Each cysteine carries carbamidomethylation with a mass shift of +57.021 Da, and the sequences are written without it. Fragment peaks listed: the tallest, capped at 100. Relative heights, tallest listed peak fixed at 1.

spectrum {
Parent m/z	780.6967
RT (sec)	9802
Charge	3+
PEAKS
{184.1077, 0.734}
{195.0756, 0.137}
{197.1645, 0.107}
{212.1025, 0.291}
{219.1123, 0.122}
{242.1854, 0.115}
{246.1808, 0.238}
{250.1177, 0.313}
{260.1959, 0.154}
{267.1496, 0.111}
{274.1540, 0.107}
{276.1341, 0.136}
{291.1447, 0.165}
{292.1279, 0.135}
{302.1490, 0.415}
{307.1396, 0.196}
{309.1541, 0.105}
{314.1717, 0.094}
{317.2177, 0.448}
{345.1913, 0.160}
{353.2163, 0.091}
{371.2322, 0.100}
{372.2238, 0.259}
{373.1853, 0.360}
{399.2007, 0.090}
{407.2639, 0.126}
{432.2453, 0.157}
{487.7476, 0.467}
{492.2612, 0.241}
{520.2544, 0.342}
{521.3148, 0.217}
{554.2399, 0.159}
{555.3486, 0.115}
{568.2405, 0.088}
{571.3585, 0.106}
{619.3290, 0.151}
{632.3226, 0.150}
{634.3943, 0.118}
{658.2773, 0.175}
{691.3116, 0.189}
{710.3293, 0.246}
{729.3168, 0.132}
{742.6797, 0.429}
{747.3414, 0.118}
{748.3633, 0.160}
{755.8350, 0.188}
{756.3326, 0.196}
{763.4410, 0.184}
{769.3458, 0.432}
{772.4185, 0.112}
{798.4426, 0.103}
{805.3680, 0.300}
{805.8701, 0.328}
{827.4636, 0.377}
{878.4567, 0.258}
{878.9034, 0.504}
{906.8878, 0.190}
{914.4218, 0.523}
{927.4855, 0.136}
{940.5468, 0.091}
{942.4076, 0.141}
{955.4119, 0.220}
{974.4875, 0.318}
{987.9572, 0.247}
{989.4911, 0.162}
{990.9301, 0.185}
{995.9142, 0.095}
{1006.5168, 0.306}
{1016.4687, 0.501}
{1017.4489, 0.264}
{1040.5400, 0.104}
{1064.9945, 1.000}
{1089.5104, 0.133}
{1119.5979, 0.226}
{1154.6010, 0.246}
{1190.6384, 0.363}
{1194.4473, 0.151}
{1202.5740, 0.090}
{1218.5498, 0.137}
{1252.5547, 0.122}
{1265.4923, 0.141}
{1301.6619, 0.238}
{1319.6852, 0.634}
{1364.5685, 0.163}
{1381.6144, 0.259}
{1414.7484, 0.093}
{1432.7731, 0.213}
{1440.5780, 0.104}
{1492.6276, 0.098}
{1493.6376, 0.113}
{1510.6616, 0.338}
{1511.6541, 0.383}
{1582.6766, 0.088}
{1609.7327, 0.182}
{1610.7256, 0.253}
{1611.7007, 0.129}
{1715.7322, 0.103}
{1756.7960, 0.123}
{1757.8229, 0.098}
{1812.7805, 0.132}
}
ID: NPPGFAFVEYEDARDAEDAVK
P(correct): 99%
Modified residues: none | Precursor mass error: -1.0 ppm | Share of listed intensity explained: 51% | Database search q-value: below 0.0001 | Organism: Danio rerio | Measured neutral mass: 2339.068 Da | Stretches of unproven order: A13-D15, A16-E17, V20-K21
Assigned peaks:
- 1064.9945: y(19)^2
- 184.1077: a(2)
- 914.4218: y(16)^2
- 878.9034: y(15)^2
- 1016.4687: y(18)^2
- 487.7476: y(9)^2
- 317.2177: y(3)
- 742.6797: y(20)^3
- 302.1490: internal-PGF
- 1511.6541: y(13) 13C
- 373.1853: internal-PGFA
- 520.2544: internal-PGFAF
- 1510.6616: y(13)
- 805.8701: y(14)^2 13C
- 974.4875: y(9)
- 805.3680: y(14)^2
- 212.1025: b(2)
- 1381.6144: y(12)
- 1610.7256: y(14) 13C
- 987.9572: y(17)^2
- 710.3293: y(19)^3
- 246.1808: y(2)
- 756.3326: y(13)^2 13C
- 691.3116: y(12)^2
- 755.8350: y(13)^2
- 1609.7327: y(14)
- 291.1447: b(3)-18
- 432.2453: y(4)
- 632.3226: y(6)
- 195.0756: b(2)-17
- 1218.5498: y(11)
- 276.1341: internal-GFA
- 292.1279: b(3)-17
- 1089.5104: y(10)
- 1756.7960: y(15)
- 1493.6376: y(13)-17
- 309.1541: b(3)
- 399.2007: internal-PPGF

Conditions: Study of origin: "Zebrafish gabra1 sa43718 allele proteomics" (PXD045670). The sample derives from Danio rerio. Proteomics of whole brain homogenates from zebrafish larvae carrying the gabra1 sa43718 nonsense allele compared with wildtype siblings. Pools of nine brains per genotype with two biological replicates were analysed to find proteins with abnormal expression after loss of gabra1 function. TCA precipitation, PreOmics iST tryptic digestion, C18 nanoLC (180 min gradient), Q Exactive Plus DDA top10 positive mode, label-free spectral counts. Sample conditions: material: whole brain homogenate. Proteins were cut into peptides with trypsin.